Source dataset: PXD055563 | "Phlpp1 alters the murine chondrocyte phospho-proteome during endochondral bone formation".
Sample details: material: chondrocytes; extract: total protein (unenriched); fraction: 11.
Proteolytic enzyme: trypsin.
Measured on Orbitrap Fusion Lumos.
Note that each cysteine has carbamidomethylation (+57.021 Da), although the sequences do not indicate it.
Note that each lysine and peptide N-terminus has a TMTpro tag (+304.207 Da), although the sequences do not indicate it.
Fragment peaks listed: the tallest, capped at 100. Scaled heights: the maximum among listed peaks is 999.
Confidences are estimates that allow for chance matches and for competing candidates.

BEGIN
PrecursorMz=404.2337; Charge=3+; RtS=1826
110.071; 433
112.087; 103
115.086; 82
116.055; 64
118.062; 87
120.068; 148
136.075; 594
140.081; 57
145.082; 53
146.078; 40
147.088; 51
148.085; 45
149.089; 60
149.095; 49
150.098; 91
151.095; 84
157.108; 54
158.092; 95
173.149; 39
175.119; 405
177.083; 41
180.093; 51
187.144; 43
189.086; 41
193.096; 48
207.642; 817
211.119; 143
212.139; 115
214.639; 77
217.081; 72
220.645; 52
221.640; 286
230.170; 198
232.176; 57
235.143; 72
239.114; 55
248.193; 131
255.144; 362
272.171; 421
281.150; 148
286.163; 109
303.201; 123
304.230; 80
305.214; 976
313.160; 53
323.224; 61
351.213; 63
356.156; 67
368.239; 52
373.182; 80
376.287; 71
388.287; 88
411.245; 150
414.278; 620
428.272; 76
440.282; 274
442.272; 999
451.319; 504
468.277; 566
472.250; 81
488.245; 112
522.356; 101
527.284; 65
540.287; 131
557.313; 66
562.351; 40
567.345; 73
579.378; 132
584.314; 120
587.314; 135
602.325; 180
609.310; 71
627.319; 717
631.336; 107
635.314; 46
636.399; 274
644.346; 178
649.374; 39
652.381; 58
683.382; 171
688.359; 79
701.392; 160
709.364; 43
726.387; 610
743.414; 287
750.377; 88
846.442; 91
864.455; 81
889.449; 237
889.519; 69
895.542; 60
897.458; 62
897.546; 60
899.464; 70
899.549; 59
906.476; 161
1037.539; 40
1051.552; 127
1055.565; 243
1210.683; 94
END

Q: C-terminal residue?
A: R, arginine.

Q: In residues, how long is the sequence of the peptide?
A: 7 residues long.

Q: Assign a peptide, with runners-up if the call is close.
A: YVSERPR
Est. probability: 0.99
Other contenders: n/a

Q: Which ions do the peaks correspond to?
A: {"y1+": 175.119, "y2+": 272.171, "y3+": 428.272, "y3++": 214.639, "y4+": 557.313, "y5+": 644.346, "y6+": 743.414, "b1+": 468.277, "b2+": 567.345, "y1-H2O+": 157.108, "y1-NH3+": 158.092, "y2-NH3+": 255.144, "y3-NH3+": 411.245, "y4-NH3+": 540.287, "y5-NH3+": 627.319, "y6-NH3+": 726.387, "a1+": 440.282, "p+": 1210.683, "int SER": 373.182, "int VSER": 472.250, "R-NH3 immonium": 112.087, "Y immonium": 136.075, "whole tag": 305.214}

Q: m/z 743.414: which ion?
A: The annotation at m/z 743.414 is y6+, which stands for the last 6 residues (VSERPR), charge 1+.